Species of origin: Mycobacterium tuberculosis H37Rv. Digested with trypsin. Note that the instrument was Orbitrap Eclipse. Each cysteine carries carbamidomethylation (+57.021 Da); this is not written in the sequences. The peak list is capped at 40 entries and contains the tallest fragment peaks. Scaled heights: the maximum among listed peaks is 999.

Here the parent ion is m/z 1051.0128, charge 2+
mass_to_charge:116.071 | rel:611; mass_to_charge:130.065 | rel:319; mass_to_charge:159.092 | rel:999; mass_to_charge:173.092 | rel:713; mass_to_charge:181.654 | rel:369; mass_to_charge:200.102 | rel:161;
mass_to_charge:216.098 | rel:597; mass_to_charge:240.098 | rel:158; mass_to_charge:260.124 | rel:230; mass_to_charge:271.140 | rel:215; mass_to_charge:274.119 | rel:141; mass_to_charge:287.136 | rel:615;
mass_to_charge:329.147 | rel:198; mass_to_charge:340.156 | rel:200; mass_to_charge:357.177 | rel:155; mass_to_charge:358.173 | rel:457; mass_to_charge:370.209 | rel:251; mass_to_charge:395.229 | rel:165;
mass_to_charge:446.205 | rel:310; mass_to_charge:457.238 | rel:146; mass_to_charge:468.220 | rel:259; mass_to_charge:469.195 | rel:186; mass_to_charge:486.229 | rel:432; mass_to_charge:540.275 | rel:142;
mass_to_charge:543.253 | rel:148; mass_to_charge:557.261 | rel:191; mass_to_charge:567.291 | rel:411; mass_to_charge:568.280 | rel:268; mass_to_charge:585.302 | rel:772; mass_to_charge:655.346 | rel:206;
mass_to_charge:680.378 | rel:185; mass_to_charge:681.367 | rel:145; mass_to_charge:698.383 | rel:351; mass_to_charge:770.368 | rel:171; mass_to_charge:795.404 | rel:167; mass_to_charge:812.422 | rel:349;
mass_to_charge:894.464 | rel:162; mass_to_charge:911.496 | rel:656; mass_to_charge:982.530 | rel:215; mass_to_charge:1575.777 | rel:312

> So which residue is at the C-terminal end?
The residue is proline (P).

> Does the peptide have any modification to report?
Negative.

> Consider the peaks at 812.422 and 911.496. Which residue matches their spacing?
The residue matching the gap of 99.074 is valine (V), residue mass 99.068.

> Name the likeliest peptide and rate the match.
SQAAQVINVAEQLDSTWSGP
Confidence: high, 99%
Next best: none close

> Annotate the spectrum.
y1+ (116.071), imm W (159.092), y2+ (173.092), int. QA (200.102), b2+ (216.098), y3+ (260.124), int. QAA (271.140), int. WS (274.119), b3+ (287.136), int. AEQ (329.147), int. QLD (357.177), b4+ (358.173), int. AAQV (370.209), y4+ (446.205), b5-H2O+ (468.220), b5+ (486.229), b6-H2O+ (567.291), b6+ (585.302), b7-H2O+ (680.378), b7+ (698.383), b8-NH3+ (795.404), b8+ (812.422), b9-NH3+ (894.464), b9+ (911.496), b10+ (982.530)

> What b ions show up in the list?
b2, b3, b4, b5, b6, b7, b8, b9 and b10.

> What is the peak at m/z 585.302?
Identity of m/z 585.302: b6+ - the first 6 residues (SQAAQV), charge 1+.

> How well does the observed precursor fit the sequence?
Error -0.6 ppm vs. calculated m/z 1051.0135.

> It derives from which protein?
Conserved protein (Rv1780, O53931), residues 168 to 187.